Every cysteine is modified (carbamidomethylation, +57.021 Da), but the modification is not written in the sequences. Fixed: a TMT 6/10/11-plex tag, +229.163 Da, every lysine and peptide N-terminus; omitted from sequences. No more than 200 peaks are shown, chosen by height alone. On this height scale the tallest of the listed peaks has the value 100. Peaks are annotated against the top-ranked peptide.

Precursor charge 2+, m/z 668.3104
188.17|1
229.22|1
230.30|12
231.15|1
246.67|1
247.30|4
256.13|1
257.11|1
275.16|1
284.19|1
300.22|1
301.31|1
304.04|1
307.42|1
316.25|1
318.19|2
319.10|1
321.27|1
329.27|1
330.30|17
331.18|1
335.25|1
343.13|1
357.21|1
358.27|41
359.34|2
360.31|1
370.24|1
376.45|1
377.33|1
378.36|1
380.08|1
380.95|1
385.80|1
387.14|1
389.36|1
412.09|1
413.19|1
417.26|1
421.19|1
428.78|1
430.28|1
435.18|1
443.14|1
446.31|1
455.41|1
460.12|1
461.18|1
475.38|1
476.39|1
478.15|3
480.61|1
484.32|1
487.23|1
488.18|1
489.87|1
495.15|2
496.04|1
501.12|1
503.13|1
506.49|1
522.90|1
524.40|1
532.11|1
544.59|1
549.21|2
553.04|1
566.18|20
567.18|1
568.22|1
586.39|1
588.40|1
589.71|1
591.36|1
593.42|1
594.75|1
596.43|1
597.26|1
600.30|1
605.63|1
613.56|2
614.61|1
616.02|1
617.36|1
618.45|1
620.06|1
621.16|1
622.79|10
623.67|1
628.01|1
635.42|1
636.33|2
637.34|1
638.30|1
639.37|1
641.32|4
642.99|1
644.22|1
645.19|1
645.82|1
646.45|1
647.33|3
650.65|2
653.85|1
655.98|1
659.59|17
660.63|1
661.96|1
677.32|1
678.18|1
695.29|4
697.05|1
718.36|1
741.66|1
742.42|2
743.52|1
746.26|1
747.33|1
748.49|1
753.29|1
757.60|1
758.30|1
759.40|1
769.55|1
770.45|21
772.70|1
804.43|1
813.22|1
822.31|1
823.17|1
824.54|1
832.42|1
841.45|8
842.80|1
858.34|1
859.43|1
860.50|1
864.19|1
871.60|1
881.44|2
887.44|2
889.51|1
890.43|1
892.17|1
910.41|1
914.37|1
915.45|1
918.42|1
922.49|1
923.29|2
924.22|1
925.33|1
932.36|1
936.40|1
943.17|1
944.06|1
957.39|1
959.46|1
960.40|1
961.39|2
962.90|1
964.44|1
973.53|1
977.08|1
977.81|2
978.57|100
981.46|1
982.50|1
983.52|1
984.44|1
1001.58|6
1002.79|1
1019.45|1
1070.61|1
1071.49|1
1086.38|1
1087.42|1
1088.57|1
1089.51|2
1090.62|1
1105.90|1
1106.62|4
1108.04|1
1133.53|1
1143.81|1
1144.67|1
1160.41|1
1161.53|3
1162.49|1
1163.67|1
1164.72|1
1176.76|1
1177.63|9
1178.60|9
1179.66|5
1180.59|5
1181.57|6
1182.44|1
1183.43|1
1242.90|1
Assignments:
566.18,y4
695.29,y5 +E
881.44,y6 +W
978.57,y7 +P
358.27,b1 +Q
641.32,b3 +PW
770.45,b4 +E
841.45,b5 +A
1001.58,b6 +C
1161.53,b7 +C
318.19,y2-NH3
478.15,y3-NH3
961.39,y7-NH3
330.30,a1
613.56,a3
659.59,precursor-H2O²⁺
359.34,b1 iso1
567.18,y4 iso1
1162.49,b7 iso1
What it could be:
- QPWEACCR	99%
Calculated mass: 1334.6063 Da; Precursor error: -0.0 ppm; Intensity explained: 62%; Bonds covered: 7 of 7; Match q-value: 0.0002; Precursor neutral mass: 1334.606 Da; Stretches of unproven order: none

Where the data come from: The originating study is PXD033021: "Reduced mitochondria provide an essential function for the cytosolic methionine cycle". The analysed material came from Paratrimastix pyriformis. Proteins were cut into peptides with trypsin. Instrument used: Orbitrap Fusion. Fragmentation used: CID. Fragment masses are of low resolution, good to about 0.5 m/z.